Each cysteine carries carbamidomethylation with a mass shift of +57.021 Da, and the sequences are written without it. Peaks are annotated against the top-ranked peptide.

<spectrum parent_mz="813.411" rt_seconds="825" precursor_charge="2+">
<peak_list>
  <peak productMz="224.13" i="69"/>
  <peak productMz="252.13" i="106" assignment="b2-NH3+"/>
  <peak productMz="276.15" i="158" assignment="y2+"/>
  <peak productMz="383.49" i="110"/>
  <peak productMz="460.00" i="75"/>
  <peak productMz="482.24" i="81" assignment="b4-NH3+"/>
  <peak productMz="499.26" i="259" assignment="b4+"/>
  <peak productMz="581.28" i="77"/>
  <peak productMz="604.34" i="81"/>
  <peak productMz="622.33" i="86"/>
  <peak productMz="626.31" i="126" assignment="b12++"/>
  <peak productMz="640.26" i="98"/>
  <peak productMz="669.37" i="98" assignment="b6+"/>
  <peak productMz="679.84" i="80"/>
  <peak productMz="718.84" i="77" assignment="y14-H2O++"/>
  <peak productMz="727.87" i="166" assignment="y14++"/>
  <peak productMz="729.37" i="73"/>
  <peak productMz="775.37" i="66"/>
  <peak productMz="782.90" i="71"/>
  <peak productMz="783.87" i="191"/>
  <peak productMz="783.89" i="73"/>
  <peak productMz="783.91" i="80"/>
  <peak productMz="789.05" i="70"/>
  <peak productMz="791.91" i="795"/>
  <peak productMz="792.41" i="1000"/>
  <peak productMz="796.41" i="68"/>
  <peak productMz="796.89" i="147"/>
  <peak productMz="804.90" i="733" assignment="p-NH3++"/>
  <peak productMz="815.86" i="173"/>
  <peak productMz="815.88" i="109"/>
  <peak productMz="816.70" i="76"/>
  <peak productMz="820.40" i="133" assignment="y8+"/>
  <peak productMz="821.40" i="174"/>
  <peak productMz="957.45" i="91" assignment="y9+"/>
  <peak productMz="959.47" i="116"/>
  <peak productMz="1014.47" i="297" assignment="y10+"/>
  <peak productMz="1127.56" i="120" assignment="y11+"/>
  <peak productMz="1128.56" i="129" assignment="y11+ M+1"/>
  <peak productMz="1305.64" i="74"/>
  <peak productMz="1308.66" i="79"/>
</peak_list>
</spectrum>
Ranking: {"K[+43.0058]PMVLGHEASGTVEK": "40%"}
Neutral mass: 1624.807 Da

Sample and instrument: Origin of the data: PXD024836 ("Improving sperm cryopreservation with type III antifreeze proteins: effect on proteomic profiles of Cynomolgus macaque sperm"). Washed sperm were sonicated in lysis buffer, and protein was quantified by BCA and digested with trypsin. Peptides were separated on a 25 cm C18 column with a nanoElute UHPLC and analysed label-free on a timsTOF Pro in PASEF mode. Experimental condition: organism: Macaca fascicularis; material: sperm. Protease: trypsin. Measurements were performed with timsTOF Pro as the instrument.